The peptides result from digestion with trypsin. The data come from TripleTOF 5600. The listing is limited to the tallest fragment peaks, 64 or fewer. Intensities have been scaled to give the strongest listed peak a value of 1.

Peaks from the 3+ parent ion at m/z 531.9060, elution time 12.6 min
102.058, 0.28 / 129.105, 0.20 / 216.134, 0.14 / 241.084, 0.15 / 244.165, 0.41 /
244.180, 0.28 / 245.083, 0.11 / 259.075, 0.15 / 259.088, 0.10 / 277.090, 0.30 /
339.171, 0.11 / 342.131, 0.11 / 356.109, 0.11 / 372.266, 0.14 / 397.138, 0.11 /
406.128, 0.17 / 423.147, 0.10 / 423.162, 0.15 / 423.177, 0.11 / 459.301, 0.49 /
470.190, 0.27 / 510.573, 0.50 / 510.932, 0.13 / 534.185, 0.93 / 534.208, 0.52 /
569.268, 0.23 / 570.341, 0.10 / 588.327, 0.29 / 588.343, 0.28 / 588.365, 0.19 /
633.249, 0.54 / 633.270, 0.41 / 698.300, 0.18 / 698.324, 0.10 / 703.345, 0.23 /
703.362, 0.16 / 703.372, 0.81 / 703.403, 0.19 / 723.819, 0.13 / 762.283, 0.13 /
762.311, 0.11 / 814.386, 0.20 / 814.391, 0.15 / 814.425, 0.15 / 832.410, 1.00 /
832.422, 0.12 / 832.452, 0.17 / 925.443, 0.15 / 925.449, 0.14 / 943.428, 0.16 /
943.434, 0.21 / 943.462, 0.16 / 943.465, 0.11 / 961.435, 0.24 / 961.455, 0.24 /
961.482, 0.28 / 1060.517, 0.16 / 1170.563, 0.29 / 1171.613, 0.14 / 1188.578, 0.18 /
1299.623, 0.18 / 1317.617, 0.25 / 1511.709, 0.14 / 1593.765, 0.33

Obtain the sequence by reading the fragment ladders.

Given a precursor m/z of 531.9060 and a charge of 3+, the neutral mass equals 1592.696 Da.

y ions: C-terminus first, starting mass water plus a proton (19.018):
y2 244.165: +225.147 = a gap that could be K + P
y3 372.266: +128.101 = K
y4 459.301: +87.035 = S
y5 588.343: +129.042 = E
y6 703.362: +115.019 = D
y7 832.410: +129.048 = E
y8 961.455: +129.045 = E
y9 1060.517: +99.062 = V
y10 1188.578: +128.061 = Q
y11 1317.617: +129.039 = E
Last y ion to MH+: 276.09 = a gap that could be E + M(+15.99)

b series, read from the N-terminus, starting from a proton (1.007):
b2 277.090: +276.083 = a gap that could be E + M(+15.99)
b3 406.128: +129.038 = E
b4 534.185: +128.057 = Q
b5 633.249: +99.064 = V
b6 762.311: +129.062 = E

Combined: [276.083 Da]EQVEEDESK[225.147 Da]. These steps give only the mass of each gap.

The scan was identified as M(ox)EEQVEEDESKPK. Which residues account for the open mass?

276.083 Da is M(ox)E, whose residues add up to 276.078.
225.147 Da is PK, whose residues add up to 225.148.
The whole peptide comes to 1592.688 Da, against 1592.696 measured.

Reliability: firm, 99%
Peaks accounted for:
y7	832.410
b4	534.185
b5	633.249
prec-CH4SO+++	510.573
y4	459.301
y2	244.165
b2	277.090
y10-H2O	1170.563
imm E	102.058
y5	588.343
b4-CH4SO	470.190
y11	1317.617
y8	961.455
y8-H2O	943.434
y1-H2O	129.105
y10	1188.578
b6-CH4SO	698.300
y11-H2O	1299.623
b3	406.128
y6	703.362
y9	1060.517
b2-H2O	259.075
y7-H2O	814.391
SK internal	216.134
y3	372.266
y12++	723.819
b3-CH4SO	342.131
b6	762.311
y5-H2O	570.341